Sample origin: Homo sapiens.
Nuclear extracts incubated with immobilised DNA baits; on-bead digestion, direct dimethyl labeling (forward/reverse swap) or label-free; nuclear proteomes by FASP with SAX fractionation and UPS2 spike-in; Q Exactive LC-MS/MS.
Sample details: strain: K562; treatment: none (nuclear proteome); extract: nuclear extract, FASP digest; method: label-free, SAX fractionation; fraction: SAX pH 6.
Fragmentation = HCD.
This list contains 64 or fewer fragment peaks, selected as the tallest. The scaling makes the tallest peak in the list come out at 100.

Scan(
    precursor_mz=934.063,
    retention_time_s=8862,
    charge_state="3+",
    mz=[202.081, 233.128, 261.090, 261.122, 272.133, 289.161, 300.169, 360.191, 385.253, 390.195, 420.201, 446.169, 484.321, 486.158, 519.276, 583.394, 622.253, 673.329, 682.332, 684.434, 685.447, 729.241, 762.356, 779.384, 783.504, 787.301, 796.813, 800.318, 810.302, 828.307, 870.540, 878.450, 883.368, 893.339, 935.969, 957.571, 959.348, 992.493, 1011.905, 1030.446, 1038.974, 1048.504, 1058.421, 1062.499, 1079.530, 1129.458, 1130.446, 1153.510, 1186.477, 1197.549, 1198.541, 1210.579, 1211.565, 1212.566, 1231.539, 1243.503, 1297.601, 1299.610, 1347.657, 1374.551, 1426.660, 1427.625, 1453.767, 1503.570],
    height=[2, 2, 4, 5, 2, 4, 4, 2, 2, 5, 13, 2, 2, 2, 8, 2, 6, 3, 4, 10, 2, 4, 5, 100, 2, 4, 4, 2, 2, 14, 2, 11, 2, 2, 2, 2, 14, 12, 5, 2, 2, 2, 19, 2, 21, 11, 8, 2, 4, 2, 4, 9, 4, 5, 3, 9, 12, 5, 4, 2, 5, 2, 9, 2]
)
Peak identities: int SN = 202.081, int PY-CO = 233.128, int ME = 261.090, int PY = 261.122, y2-NH3 = 272.133, y2 = 289.161, int VPY = 360.191, y6^2+ = 390.195, y3 = 420.201, b4 = 486.158, y4 = 519.276, b12^2+ = 622.253, y5 = 682.332, b6 = 729.241, y6-NH3 = 762.356, y6 = 779.384, b15-NH3^2+ = 787.301, a7 = 800.318, b7-H2O = 810.302, b7 = 828.307, y7 = 878.450, b8 = 959.348, y8 = 992.493, b9 = 1058.421, y9-NH3 = 1062.499, y9 = 1079.530, b10 = 1129.458, b11 = 1186.477, y10 = 1210.579, b12 = 1243.503, y11 = 1297.601, b13 = 1374.551, y12 = 1426.660, b14 = 1503.570
Top candidate: MC(+57.02)GHQDVMVAGGMESMSNVPYVMNR [firm, 99%]
Calculated monoisotopic mass: 2799.1729 Da | Matched intensity: 77% | Protein: Acetyl-CoA acetyltransferase, mitochondrial (ACAT1, P24752) | Residues: 141-165